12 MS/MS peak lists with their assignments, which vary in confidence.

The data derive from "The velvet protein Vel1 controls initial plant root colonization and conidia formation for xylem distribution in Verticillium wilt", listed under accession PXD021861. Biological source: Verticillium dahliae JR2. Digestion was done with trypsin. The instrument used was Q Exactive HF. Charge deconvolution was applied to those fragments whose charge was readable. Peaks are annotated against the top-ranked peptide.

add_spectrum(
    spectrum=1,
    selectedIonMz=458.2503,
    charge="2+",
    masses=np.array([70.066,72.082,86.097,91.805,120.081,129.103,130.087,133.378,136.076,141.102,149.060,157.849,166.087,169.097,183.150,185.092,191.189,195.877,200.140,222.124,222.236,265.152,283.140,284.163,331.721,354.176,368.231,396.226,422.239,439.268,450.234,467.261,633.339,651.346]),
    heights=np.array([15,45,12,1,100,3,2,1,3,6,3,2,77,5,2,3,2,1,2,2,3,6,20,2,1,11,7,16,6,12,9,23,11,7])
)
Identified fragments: 166.09 is y(1), 265.15 is y(2), 169.10 is b(2), 354.18 is b(4), 467.26 is b(5), 651.35 is b(7), 222.12 is b(3)-H2O, 450.23 is b(5)-NH3, 633.34 is b(7)-H2O, 141.10 is a(2), 439.27 is a(5), 185.09 is internal-PS, 283.14 is internal-PAN, 284.16 is internal-PSV, 396.23 is internal-PANL, 70.07 is immonium P, 72.08 is immonium V, 86.10 is immonium L/I, 120.08 is immonium F
Interpretation: APANLPSVF - 0.99
Modifications: none; Bonds covered: 5 of 8; Stretches of unproven order: A1-P2, A3-N4, P6-S7

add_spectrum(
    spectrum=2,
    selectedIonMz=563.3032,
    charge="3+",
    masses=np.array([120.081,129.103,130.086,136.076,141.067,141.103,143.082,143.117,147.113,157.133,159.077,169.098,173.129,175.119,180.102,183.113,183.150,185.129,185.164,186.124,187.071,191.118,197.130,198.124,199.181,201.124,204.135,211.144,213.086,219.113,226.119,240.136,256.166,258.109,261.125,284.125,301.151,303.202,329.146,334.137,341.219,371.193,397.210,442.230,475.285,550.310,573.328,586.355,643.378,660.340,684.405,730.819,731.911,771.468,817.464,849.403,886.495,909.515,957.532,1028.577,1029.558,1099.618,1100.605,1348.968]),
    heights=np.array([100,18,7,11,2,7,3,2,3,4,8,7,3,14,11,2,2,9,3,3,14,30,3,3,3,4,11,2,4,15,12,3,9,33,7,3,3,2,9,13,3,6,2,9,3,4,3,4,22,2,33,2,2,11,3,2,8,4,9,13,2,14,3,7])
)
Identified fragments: no ion series assigned
Interpretation: none found

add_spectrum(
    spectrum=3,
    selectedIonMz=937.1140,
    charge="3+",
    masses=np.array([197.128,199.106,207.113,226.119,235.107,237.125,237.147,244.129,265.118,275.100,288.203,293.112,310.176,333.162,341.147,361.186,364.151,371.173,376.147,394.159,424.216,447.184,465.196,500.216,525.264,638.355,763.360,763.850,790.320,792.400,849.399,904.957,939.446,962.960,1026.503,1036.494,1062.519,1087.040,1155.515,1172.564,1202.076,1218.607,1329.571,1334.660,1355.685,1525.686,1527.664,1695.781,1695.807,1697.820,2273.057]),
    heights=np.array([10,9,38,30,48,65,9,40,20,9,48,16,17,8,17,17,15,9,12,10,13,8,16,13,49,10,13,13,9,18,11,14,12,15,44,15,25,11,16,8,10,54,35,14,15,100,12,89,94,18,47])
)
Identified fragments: 310.18 is y(2), 424.22 is y(3), 525.26 is y(4), 638.36 is y(5), 1062.52 is y(8), 1218.61 is y(10), 1355.69 is y(11), 1695.81 is y(14), 904.96 is y(15)++, 2273.06 is y(19), 244.13 is b(3), 226.12 is b(3)-H2O, 341.15 is internal-PDQ, 364.15 is internal-TFD, 376.15 is internal-TYE-H2O, 394.16 is internal-TYE, 465.20 is internal-ATYE
Interpretation: AATYETTFDLPDQHGVYNFLTNYK isolated at M+1 - 0.90
Modifications: none; Bonds covered: 11 of 23; Stretches of unproven order: A1-T3, Y4-E5, T6-D9, P11-Q13, G15-V16, Y17-F19, Y23-K24

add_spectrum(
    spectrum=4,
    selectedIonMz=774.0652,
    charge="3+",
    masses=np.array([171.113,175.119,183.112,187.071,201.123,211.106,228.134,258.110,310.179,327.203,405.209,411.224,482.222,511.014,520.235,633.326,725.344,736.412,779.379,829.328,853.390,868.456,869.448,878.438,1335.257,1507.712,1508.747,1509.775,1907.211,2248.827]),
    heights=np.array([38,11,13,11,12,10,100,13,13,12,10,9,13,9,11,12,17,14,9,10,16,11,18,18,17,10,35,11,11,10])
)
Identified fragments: 175.12 is y(1), 405.21 is y(3), 520.24 is y(4), 633.33 is y(5), 869.45 is y(7), 228.13 is b(2), 327.20 is b(3), 211.11 is b(2)-NH3, 310.18 is b(3)-NH3, 183.11 is internal-TV-H2O, 187.07 is internal-DA, 201.12 is internal-TV, 258.11 is internal-DAA
Interpretation: LNVEVDAAPTVDLNHVLN(deam)ETR - 0.90
Modifications: deamidation on N18; Bonds covered: 7 of 20; Stretches of unproven order: L1-N2, E4-N14, H15-V16, E19-T20

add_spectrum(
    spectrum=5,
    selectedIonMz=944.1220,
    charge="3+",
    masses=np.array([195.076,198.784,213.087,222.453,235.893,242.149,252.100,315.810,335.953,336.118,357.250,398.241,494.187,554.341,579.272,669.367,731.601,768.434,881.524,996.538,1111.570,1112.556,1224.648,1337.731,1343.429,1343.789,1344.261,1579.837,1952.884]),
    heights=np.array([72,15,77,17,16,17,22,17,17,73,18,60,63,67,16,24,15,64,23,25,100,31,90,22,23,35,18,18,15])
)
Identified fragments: 398.24 is y(4), 554.34 is y(5), 669.37 is y(6), 768.43 is y(7), 881.52 is y(8), 996.54 is y(9), 1111.57 is y(10), 1224.65 is y(11), 1337.73 is y(12), 1579.84 is y(14), 494.19 is b(5), 242.15 is internal-IQ, 336.12 is internal-YGD
Interpretation: ASYGDIQEEEQNQLLDDIVDRPPGK isolated at M+1 - 0.85; alternatively something unlisted - 0.15
Modifications: none; Bonds covered: 11 of 24; Stretches of unproven order: A1-D5, I6-Q11, N12-Q13, P22-K25

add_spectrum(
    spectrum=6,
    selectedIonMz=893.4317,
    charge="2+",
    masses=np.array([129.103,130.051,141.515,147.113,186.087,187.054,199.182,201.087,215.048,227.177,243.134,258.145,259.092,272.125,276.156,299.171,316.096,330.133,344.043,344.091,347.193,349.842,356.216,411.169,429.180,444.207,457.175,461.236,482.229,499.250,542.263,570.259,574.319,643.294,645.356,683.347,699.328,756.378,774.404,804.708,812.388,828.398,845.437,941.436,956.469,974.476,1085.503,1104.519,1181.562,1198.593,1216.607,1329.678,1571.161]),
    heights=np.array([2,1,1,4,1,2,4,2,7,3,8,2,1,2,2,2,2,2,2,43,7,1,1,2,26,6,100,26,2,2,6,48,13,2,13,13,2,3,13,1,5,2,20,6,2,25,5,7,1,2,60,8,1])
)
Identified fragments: 147.11 is y(1), 276.16 is y(2), 347.19 is y(3), 461.24 is y(4), 574.32 is y(5), 645.36 is y(6), 774.40 is y(7), 845.44 is y(8), 974.48 is y(9), 1216.61 is y(11), 215.05 is b(2), 344.09 is b(3), 457.18 is b(4), 570.26 is b(5), 683.35 is b(6), 812.39 is b(7), 941.44 is b(8), 129.10 is y(1)-H2O, 258.15 is y(2)-H2O, 444.21 is y(4)-NH3, 956.47 is y(9)-H2O, 1085.50 is y(10)-H2O, 1198.59 is y(11)-H2O, 187.05 is a(2), 316.10 is a(3), 429.18 is a(4), 542.26 is a(5), 186.09 is internal-NA, 199.18 is internal-LI-CO, 201.09 is internal-AE, 227.18 is internal-LI, 243.13 is internal-EL, 259.09 is internal-EE, 272.13 is internal-AEA, 299.17 is internal-ALN, 356.22 is internal-ELI
Interpretation: C(pyrocam)AELILEEAEALNAEK - 0.75; alternatively something unlisted - 0.25

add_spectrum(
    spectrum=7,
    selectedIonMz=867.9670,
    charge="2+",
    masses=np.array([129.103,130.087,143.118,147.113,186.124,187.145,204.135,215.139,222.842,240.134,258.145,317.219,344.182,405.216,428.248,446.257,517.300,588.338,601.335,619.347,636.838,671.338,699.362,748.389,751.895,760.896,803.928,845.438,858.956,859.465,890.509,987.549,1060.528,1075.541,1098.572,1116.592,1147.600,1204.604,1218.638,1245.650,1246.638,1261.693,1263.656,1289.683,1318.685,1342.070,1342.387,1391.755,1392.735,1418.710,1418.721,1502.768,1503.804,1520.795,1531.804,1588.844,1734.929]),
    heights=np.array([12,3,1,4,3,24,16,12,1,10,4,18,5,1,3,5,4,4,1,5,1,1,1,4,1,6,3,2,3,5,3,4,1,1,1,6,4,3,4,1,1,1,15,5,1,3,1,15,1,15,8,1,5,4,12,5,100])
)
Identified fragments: 147.11 is y(1), 204.14 is y(2), 317.22 is y(3), 446.26 is y(4), 1289.68 is b(12), 1418.72 is b(13), 1531.80 is b(14), 1588.84 is b(15), 129.10 is y(1)-H2O, 130.09 is y(1)-NH3, 186.12 is y(2)-H2O, 428.25 is y(4)-H2O, 636.84 is b(12)-NH3++, 1261.69 is a(12), 858.96 is precursor-H2O++, 859.47 is precursor-NH3++, 1734.93 is precursor
Interpretation: VQIAKVDADAQKELGK + a sodium ion in place of a proton (+21.982 Da) (site open) - 0.35; alternatively something unlisted - 0.65

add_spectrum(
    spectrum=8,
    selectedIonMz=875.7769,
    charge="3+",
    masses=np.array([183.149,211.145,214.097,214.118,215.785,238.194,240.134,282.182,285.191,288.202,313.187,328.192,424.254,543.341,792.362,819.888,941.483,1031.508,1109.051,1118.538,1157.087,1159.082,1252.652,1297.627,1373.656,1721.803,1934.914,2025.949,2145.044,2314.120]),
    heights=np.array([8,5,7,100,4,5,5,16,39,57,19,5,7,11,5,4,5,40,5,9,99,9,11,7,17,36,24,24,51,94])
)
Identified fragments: no ion series assigned
Interpretation: unknown

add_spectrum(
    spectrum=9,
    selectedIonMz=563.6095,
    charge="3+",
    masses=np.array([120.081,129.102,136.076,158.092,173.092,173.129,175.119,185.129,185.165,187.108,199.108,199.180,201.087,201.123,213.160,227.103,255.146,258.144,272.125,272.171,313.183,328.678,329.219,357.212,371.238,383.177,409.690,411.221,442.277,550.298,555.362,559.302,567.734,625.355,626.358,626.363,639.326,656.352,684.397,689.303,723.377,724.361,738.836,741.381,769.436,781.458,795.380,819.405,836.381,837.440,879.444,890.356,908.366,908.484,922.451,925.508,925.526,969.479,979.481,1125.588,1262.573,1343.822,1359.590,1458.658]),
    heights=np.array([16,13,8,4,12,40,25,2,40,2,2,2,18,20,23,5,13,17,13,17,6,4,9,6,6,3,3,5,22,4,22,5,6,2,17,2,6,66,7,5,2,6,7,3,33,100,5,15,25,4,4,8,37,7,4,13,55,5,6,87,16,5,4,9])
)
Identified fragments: 175.12 is y(1), 272.17 is y(2), 371.24 is y(3), 442.28 is y(4), 555.36 is y(5), 781.46 is y(7), 1262.57 is y(12), 689.30 is y(13)++, 738.84 is y(14)++, 795.38 is y(15)++, 213.16 is b(2), 908.37 is b(9), 158.09 is y(1)-NH3, 255.15 is y(2)-NH3, 1359.59 is y(13)-H2O, 1458.66 is y(14)-H2O, 890.36 is b(9)-H2O, 185.17 is a(2), 272.13 is internal-VDG
Interpretation: VLVDGPSSDPELAVPR + a calcium ion in place of two protons (+37.947 Da) (site open) - 0.90

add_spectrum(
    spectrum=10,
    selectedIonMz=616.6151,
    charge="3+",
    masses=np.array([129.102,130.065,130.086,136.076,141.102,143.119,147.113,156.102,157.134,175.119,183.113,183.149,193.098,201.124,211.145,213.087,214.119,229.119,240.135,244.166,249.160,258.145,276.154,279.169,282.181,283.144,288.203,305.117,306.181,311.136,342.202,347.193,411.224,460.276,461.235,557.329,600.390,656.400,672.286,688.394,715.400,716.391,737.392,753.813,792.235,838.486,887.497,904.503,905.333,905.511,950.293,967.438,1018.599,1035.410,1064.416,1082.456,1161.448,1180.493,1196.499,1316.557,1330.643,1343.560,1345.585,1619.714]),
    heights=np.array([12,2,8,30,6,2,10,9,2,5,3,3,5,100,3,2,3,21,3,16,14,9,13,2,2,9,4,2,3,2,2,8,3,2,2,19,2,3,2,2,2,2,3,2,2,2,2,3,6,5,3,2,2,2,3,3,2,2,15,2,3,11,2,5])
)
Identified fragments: 147.11 is y(1), 276.15 is y(2), 347.19 is y(3), 460.28 is y(4), 557.33 is y(5), 279.17 is y(5)++, 715.40 is y(7), 967.44 is y(9), 1082.46 is y(10), 1196.50 is y(11), 1343.56 is y(12), 672.29 is y(12)++, 753.81 is y(13)++, 1619.71 is y(14), 229.12 is b(2), 342.20 is b(3), 129.10 is y(1)-H2O, 130.09 is y(1)-NH3, 258.15 is y(2)-H2O, 201.12 is a(2), 183.15 is internal-PL-CO, 211.15 is internal-PL, 282.18 is internal-PLA, 283.14 is internal-YF-CO, 311.14 is internal-YF, 411.22 is internal-PLAE, 136.08 is immonium Y
Interpretation: DILYFNDDDGTPLAEK + a sodium ion in place of a proton (+21.982 Da) (site open) - 0.90

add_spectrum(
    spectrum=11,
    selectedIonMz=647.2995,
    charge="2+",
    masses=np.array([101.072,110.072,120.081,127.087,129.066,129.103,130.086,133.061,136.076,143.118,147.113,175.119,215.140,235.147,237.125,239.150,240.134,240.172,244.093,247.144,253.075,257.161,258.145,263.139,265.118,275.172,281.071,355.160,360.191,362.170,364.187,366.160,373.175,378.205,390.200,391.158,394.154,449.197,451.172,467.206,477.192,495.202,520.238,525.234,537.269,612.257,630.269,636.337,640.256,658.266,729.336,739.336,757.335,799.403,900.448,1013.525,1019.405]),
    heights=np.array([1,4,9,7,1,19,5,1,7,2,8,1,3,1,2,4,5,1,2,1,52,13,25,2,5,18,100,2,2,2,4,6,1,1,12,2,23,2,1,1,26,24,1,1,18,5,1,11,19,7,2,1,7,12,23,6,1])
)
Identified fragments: 147.11 is y(1), 275.17 is y(2), 390.20 is y(3), 537.27 is y(4), 636.34 is y(5), 799.40 is y(6), 900.45 is y(7), 1013.53 is y(8), 281.07 is b(2), 394.15 is b(3), 495.20 is b(4), 658.27 is b(5), 757.34 is b(6), 129.10 is y(1)-H2O, 130.09 is y(1)-NH3, 257.16 is y(2)-H2O, 258.15 is y(2)-NH3, 373.18 is y(3)-NH3, 520.24 is y(4)-NH3, 477.19 is b(4)-H2O, 640.26 is b(5)-H2O, 253.08 is a(2), 366.16 is a(3), 467.21 is a(4), 630.27 is a(5), 729.34 is a(6), 215.14 is internal-LT, 237.13 is internal-TY-CO, 244.09 is internal-DQ, 247.14 is internal-VF, 263.14 is internal-YV, 265.12 is internal-TY, 360.19 is internal-LTY-H2O, 362.17 is internal-VFD, 364.19 is internal-TYV, 378.21 is internal-LTY, 525.23 is internal-YVFD, 101.07 is immonium Q, 110.07 is immonium H, 120.08 is immonium F, 136.08 is immonium Y
Interpretation: C(pyrocam)HLTYVFDQK - 0.75; alternatively something unlisted - 0.25

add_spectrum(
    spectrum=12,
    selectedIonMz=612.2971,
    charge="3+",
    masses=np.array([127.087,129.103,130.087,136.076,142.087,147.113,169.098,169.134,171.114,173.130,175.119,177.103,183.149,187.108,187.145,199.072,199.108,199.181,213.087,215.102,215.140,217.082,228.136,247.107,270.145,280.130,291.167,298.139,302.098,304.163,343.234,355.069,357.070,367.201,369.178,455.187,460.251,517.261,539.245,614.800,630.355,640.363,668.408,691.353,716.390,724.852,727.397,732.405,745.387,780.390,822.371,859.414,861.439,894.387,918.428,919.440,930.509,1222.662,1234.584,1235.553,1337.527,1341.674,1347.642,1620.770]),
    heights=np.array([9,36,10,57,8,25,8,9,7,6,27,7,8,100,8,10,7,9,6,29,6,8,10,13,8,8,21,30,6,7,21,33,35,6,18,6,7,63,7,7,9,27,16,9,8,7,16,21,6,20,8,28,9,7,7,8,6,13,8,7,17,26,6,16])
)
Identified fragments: 147.11 is y(1), 291.17 is y(3), 517.26 is y(5), 630.36 is y(6), 727.40 is y(7), 1234.58 is y(11), 1347.64 is y(12), 724.85 is y(13)++, 1620.77 is y(15), 215.10 is b(2), 129.10 is y(1)-H2O, 130.09 is y(1)-NH3, 298.14 is b(3)-H2O, 369.18 is b(4)-H2O, 187.11 is a(2)
Interpretation: DVTATIDQQNPLPEGSK + a sodium ion in place of a proton (+21.982 Da) (site open) - 0.90